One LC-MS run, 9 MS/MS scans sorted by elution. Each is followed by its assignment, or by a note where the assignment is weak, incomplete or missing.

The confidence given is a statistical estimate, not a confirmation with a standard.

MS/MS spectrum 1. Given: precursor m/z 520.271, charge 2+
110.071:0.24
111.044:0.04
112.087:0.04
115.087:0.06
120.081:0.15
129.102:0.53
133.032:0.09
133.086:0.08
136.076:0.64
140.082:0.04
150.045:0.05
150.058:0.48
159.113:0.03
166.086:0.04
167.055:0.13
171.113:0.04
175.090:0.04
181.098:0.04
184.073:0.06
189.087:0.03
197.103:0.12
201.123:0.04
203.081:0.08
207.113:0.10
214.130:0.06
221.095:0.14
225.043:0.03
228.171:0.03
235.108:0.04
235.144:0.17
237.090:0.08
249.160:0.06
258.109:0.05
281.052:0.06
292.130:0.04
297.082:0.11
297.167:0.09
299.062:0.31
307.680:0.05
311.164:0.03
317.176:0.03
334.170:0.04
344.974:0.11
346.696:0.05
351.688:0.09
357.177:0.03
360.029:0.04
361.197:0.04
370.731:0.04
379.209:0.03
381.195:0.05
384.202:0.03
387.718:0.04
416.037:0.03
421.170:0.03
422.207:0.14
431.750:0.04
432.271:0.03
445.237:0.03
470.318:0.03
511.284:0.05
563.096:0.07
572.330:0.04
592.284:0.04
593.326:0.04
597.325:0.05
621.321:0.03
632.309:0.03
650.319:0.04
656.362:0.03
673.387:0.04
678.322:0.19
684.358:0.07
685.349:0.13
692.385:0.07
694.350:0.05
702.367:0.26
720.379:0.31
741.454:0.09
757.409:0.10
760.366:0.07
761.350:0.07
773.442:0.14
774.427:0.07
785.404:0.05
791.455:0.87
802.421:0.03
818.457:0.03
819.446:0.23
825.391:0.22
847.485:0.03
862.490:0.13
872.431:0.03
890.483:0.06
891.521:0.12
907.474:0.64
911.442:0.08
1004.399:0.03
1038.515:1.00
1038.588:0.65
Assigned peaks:
150.058 → y1
221.095 → y2
911.442 → y8
432.271 → b3
317.176 → b5++
720.379 → b6
819.446 → b7
890.483 → b8
702.367 → b6-H2O
351.688 → b6-H2O++
802.421 → b7-NH3
692.385 → a6
791.455 → a7
862.490 → a8
112.087 → imm(R-NH3)
120.081 → imm(F)
Call: KFRNSSVAM, 95%
Monoisotopic mass: 1038.5280 Da; Share of listed intensity explained: 25%; From protein: Copper homeostasis protein cutC homolog (CUTC, Q9NTM9)

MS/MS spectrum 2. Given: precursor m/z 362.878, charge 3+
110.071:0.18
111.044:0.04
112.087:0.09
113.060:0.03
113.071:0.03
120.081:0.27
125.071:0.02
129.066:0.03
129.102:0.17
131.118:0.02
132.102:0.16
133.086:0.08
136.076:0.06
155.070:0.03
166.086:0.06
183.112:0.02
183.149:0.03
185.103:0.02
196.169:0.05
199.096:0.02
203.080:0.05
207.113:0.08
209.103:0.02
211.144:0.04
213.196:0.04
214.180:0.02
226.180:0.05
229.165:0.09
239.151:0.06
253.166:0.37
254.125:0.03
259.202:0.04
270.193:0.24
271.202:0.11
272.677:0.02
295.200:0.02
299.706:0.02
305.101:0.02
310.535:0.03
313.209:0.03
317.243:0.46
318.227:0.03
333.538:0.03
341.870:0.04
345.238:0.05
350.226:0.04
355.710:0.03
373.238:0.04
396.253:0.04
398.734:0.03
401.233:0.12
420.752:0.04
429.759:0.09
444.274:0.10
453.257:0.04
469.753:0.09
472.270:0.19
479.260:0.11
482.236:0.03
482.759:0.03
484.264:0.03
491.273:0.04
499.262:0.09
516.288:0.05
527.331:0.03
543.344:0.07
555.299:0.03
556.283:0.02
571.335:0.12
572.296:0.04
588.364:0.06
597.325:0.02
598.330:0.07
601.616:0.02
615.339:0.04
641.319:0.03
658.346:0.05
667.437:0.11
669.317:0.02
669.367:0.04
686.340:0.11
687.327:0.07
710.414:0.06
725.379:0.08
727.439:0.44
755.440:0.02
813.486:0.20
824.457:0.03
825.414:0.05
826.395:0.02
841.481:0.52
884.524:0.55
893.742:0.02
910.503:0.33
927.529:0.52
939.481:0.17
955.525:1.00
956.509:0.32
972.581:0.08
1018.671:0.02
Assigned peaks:
132.102 → y1
516.288 → y4
270.193 → b2
401.233 → b3
472.270 → b4
571.335 → b5
727.439 → b6
841.481 → b7
955.525 → b8
499.262 → y4-NH3
598.330 → y5-NH3
669.367 → y6-NH3
956.509 → y8-NH3
253.166 → b2-NH3
710.414 → b6-NH3
355.710 → b6-NH3++
824.457 → b7-NH3
469.753 → b8-NH3++
373.238 → a3
444.274 → a4
543.344 → a5
813.486 → a7
927.529 → a8
484.264 → int(VRNN)
112.087 → imm(R-NH3)
Call: LRMAVRNNL, 99%
Monoisotopic mass: 1085.6128 Da; Share of listed intensity explained: 50%; From protein: Clathrin heavy chain 1 (CLTC, Q00610)

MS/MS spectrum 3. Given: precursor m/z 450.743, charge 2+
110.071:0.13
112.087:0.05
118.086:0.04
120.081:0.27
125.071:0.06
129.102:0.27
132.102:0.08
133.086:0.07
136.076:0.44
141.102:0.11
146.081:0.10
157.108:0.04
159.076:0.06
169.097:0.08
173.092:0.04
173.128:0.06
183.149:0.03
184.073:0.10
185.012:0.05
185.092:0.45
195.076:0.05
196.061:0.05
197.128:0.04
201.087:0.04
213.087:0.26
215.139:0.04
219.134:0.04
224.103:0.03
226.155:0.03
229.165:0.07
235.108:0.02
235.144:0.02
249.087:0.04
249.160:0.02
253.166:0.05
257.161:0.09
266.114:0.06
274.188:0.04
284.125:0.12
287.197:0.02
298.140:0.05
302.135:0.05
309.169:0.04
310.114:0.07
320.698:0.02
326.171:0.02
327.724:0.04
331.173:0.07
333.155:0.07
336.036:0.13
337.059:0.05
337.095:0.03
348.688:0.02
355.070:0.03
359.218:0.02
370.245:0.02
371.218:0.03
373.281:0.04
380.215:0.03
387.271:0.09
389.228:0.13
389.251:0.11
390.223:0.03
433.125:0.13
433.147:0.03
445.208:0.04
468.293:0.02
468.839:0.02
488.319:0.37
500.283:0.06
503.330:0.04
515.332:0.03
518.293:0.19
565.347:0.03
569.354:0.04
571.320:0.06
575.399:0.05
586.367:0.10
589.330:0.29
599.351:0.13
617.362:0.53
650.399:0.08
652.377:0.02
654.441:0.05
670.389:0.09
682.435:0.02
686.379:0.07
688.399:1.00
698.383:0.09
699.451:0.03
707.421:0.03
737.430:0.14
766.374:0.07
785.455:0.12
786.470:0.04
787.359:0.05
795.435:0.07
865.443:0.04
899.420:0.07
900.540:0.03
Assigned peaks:
118.086 → y1
219.134 → y2
488.319 → y4
617.362 → y5
688.399 → y6
785.455 → y7
213.087 → b2
284.125 → b3
599.351 → y5-H2O
670.389 → y6-H2O
195.076 → b2-H2O
266.114 → b3-H2O
766.374 → b7-NH3
185.092 → a2
298.140 → int(PAE)
500.283 → int(ERIT)
112.087 → imm(R-NH3)
Call: DPAERITV, 90%
Monoisotopic mass: 899.4712 Da; Share of listed intensity explained: 38%; From protein: Peripheral plasma membrane protein CASK (CASK, O14936)

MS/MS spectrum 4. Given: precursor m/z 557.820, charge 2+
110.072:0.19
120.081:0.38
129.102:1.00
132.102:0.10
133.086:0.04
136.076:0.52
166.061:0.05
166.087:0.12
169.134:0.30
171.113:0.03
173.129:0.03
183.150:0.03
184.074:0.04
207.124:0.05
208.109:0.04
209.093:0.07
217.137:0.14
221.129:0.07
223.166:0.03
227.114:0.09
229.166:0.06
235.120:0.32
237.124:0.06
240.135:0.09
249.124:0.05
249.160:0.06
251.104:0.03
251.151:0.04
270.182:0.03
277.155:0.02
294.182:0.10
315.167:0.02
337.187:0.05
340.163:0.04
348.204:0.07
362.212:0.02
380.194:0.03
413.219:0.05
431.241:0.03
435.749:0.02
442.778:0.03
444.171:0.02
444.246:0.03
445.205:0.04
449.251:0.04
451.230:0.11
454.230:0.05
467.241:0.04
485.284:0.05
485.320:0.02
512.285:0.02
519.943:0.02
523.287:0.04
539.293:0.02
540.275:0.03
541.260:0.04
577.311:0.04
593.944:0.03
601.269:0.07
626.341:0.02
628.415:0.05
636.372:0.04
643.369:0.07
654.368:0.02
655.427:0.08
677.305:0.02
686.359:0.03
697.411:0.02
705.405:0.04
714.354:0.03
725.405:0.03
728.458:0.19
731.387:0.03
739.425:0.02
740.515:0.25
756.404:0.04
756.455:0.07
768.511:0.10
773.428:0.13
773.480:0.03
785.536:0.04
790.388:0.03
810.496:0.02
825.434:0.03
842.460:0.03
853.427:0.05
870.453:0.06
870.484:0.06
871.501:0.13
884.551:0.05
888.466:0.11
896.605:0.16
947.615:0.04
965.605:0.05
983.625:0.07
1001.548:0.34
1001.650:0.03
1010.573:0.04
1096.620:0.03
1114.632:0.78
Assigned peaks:
132.102 → y1
628.415 → y5
871.501 → y7
601.269 → b5
714.354 → b6
870.453 → b7
1010.573 → y8-NH3
227.114 → b2-NH3
853.427 → b7-NH3
686.359 → a6
842.460 → a7
1114.632 → parent
Call: SRNENLRLL, 90%
Monoisotopic mass: 1113.6255 Da; Share of listed intensity explained: 17%; From protein: Centriole and centriolar satellite protein OFD1 (OFD1, O75665)

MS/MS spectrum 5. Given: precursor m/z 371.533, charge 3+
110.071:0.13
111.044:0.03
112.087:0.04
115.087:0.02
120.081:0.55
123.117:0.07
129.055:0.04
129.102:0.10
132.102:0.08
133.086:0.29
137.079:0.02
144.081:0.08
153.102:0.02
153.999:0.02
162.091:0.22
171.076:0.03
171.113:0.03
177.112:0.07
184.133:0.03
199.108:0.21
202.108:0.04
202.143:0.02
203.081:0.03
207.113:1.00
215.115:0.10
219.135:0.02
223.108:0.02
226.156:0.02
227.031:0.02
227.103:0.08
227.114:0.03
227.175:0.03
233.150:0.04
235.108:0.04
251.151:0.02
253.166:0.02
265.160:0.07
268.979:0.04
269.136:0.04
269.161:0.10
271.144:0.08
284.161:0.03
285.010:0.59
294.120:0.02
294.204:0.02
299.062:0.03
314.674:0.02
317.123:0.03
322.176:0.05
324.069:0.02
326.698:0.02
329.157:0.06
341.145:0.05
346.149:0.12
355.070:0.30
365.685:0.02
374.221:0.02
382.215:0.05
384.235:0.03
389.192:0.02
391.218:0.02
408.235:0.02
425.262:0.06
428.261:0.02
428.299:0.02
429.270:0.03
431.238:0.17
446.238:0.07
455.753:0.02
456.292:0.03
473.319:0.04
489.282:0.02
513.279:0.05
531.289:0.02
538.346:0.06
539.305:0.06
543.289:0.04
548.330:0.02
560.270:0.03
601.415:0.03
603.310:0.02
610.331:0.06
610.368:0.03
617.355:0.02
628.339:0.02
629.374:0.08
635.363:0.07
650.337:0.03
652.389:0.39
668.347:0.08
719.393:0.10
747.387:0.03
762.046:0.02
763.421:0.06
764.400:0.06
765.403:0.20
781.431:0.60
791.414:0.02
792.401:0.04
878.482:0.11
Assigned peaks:
132.102 → y1
269.161 → y2
425.262 → y3
538.346 → y4
652.389 → y5
326.698 → y5++
781.431 → y6
391.218 → y6++
878.482 → y7
513.279 → y8++
235.108 → b2
251.151 → y2-H2O
408.235 → y3-NH3
635.363 → y5-NH3
763.421 → y6-H2O
764.400 → y6-NH3
382.215 → y6-H2O++
207.113 → a2
199.108 → int(PE-CO)
227.103 → int(PE)
341.145 → int(PEN)
384.235 → int(NLR)
610.331 → int(PENLR)
747.387 → int(PENLRH)
110.071 → imm(H)
112.087 → imm(R-NH3)
120.081 → imm(F)
Call: SFPENLRHL, 99%
Monoisotopic mass: 1111.5774 Da; Share of listed intensity explained: 48%; From protein: HLA class II histocompatibility antigen gamma chain (CD74, P04233)

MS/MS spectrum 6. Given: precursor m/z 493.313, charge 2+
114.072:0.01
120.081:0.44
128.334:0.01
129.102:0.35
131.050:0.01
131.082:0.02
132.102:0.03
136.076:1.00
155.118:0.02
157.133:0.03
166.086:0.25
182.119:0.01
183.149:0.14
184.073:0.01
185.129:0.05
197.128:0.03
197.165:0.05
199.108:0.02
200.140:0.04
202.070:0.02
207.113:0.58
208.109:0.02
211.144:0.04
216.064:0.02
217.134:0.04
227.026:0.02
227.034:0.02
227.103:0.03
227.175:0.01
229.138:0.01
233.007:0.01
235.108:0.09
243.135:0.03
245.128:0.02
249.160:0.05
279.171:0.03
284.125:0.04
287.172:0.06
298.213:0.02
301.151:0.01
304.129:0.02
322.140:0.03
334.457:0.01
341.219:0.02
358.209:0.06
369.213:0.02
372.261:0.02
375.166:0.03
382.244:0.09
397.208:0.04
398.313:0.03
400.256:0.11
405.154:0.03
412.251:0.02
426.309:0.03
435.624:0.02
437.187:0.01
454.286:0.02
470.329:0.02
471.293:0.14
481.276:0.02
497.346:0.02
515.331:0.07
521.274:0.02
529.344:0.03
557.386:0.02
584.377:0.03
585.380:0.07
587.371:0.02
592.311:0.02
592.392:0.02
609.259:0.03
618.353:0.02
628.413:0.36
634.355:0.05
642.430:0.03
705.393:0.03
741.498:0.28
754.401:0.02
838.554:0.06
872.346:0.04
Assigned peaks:
515.331 → y4
628.413 → y5
741.498 → y6
838.554 → y7
245.128 → b2
358.209 → b3
471.293 → b4
584.377 → b5
217.134 → a2
120.081 → imm(F)
Call: FPILIRQV, 80%
Probable co-eluting peptide: AYSAKIALF/2 at m/z 492.28, with y1 166.086, b2 235.108, y2 279.171, b3 322.140, b5 521.274, b6 634.355, b7 705.393

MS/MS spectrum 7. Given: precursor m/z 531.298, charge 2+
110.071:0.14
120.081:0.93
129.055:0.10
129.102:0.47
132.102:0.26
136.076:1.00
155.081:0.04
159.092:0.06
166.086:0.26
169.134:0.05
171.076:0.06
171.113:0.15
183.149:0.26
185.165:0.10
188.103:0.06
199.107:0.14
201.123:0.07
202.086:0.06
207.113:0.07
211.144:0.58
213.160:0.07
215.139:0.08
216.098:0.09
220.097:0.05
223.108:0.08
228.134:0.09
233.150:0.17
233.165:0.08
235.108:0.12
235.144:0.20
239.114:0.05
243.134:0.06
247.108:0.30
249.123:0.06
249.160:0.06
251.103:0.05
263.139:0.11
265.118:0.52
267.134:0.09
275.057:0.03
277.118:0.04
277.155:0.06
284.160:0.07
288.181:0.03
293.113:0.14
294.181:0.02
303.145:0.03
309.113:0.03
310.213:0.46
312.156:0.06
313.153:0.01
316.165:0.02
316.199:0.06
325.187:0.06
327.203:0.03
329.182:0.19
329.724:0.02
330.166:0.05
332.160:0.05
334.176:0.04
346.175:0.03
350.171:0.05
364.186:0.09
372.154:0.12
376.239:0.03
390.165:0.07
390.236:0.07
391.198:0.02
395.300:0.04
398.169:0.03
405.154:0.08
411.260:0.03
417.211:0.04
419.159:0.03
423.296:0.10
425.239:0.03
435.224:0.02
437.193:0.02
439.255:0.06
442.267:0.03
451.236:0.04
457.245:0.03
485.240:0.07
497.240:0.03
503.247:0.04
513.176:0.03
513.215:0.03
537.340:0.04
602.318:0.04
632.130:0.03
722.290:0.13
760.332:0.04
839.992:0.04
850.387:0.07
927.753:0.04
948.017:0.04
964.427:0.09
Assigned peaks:
132.102 → y1
233.150 → y2
293.113 → b2
390.165 → b3
503.247 → b4
602.318 → b5
215.139 → y2-H2O
329.182 → y3-H2O
330.166 → y3-NH3
442.267 → y4-H2O
372.154 → b3-H2O
485.240 → b4-H2O
265.118 → a2
310.213 → int(PLV)
327.203 → int(VIN)
423.296 → int(PLVI)
537.340 → int(PLVIN)
136.076 → imm(Y)
Call: EYPLVINTL, 90%
Monoisotopic mass: 1060.5805 Da; Share of listed intensity explained: 32%; From protein: Protein C-mannosyl-transferase DPY19L1 (DPY19L1, Q2PZI1)

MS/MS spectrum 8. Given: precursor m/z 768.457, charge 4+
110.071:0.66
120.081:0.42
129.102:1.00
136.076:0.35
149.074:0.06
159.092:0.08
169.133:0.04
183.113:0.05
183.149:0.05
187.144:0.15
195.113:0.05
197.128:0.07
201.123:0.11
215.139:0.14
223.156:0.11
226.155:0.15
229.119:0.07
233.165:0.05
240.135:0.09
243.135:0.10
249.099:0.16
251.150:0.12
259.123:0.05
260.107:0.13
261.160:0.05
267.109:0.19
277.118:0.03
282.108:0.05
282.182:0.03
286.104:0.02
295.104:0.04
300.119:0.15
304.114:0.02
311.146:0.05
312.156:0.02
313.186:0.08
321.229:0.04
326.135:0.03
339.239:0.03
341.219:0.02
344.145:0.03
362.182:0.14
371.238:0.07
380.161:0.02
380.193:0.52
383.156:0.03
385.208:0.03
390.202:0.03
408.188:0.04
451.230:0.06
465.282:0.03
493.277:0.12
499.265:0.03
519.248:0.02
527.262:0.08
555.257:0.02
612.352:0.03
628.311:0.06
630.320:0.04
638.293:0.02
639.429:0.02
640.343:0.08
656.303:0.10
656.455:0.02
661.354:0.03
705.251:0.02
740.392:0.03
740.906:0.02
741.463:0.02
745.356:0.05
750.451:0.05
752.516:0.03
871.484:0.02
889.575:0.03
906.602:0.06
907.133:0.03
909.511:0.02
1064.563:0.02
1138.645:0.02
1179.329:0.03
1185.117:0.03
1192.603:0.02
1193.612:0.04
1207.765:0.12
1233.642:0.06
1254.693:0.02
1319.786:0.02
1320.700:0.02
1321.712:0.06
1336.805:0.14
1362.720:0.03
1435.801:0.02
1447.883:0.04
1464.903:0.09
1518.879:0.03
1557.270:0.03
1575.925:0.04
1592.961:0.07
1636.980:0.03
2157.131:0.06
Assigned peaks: -
Call: unknown

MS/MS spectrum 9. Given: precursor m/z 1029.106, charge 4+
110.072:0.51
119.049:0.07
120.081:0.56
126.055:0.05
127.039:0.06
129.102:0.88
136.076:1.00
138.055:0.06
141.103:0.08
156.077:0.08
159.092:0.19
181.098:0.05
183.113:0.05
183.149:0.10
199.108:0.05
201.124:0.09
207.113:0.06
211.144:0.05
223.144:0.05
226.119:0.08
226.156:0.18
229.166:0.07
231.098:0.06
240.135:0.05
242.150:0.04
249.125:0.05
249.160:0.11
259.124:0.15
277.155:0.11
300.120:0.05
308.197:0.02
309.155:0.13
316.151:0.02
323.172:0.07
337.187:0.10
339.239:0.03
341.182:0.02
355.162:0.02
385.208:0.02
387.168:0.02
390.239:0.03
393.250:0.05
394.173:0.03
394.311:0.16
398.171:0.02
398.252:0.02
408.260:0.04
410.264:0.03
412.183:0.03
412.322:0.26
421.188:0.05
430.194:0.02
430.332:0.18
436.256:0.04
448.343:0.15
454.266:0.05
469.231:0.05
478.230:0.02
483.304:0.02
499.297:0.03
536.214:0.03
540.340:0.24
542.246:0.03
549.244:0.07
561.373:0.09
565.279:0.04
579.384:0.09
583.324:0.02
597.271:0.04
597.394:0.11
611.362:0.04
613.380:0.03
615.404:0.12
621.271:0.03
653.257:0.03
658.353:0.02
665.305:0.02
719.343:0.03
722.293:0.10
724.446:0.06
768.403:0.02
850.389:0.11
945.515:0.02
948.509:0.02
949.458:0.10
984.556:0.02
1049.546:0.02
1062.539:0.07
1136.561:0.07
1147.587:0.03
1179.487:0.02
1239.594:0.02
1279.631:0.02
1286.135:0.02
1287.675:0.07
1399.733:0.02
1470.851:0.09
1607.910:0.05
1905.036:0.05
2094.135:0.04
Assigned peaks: -
Call: none found

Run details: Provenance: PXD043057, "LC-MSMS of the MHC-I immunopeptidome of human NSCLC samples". Taxonomy: Homo sapiens. Sample conditions: material: lung tumor tissue; clinical group: non-small cell lung carcinoma; extract: MHC class I immunoprecipitation (W6/32), eluted peptides. The experiment did not involve protease digestion of the sample. Measurements were performed with orbitrap as the instrument.